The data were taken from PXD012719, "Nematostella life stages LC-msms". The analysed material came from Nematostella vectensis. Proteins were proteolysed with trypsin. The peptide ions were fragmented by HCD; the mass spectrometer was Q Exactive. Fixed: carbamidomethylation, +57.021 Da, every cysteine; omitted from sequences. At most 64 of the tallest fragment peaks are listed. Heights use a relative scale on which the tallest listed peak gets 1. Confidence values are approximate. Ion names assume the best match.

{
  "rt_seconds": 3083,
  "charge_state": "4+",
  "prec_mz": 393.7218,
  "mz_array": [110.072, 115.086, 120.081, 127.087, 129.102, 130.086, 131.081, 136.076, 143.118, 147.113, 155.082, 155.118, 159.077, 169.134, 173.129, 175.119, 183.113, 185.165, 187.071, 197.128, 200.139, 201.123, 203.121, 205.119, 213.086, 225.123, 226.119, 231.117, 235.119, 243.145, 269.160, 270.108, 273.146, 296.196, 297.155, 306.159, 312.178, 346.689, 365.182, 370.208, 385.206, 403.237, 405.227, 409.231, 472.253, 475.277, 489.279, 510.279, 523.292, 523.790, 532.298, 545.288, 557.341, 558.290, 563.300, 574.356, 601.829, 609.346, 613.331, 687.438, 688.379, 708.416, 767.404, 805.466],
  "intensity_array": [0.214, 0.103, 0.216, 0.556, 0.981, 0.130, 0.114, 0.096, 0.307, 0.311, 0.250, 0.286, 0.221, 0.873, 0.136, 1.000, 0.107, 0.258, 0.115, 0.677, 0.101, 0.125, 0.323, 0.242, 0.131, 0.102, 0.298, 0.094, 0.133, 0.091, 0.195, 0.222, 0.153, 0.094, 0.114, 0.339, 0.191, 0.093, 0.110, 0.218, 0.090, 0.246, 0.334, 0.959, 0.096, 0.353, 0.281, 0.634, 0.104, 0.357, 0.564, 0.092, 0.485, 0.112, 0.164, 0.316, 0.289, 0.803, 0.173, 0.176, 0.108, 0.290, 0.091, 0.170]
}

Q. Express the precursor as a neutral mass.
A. The calculation (m/z − 1.00728) × 4 returns 1570.858 Da.

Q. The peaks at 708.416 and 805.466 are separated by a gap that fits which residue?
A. Observed 97.050, residue mass 97.053, matched to proline (P).

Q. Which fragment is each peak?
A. 110.072 = Imm-H, 127.087 = a2, 155.082 = b2, 175.119 = y1, 205.119 = y3++, 269.160 = y7+++, 270.108 = b3, 296.196 = int PVV, 312.178 = y2, 403.237 = y7++, 409.231 = y3, 510.279 = y4, 523.292 = b11-NH3++, 609.346 = y5, 708.416 = y6, 767.404 = b8, 805.466 = y7

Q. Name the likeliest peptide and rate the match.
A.
1. GPDAANKLPVVTPHR	0.99

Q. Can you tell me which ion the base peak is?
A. Assignment for m/z 175.119: y1, i.e. the last residue (R), charge 1+.